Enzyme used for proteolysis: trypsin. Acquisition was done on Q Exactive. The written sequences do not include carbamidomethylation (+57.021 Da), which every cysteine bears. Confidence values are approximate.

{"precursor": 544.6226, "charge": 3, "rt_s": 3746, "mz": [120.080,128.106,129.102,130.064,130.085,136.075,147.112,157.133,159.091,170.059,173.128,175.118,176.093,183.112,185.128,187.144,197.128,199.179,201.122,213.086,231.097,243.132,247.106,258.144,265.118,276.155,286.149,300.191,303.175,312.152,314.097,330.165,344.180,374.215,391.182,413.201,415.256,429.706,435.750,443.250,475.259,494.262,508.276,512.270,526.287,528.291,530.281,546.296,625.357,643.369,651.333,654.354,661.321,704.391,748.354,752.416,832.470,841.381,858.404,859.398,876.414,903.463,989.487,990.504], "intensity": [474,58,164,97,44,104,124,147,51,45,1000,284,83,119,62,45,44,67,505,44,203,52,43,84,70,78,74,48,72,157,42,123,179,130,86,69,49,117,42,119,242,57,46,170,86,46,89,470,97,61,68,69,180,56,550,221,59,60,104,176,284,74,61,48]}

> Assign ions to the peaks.
175.118 is y1+, 303.175 is y2+, 374.215 is y3+, 475.259 is y4+, 546.296 is y5+, 661.321 is y6+, 748.354 is y7+, 876.414 is y8+, 989.487 is y9+, 201.122 is b2+, 300.191 is b3+, 530.281 is b5+, 643.369 is b6+, 286.149 is y2-NH3+, 528.291 is y5-H2O+, 858.404 is y8-H2O+, 859.398 is y8-NH3+, 429.706 is y8-H2O++, 183.112 is b2-H2O+, 512.270 is b5-H2O+, 625.357 is b6-H2O+, 173.128 is a2+, 213.086 is int TE-H2O, 231.097 is int TE, 243.132 is int EL, 312.152 is int VTE-H2O, 330.165 is int VTE, 344.180 is int TEL, 443.250 is int VTEL

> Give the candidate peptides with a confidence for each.
TVVTELIQSDATAQR
Confidence: almost certain

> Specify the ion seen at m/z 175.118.
You are looking at y1+ at m/z 175.118, which corresponds to the last residue (R), charge 1+.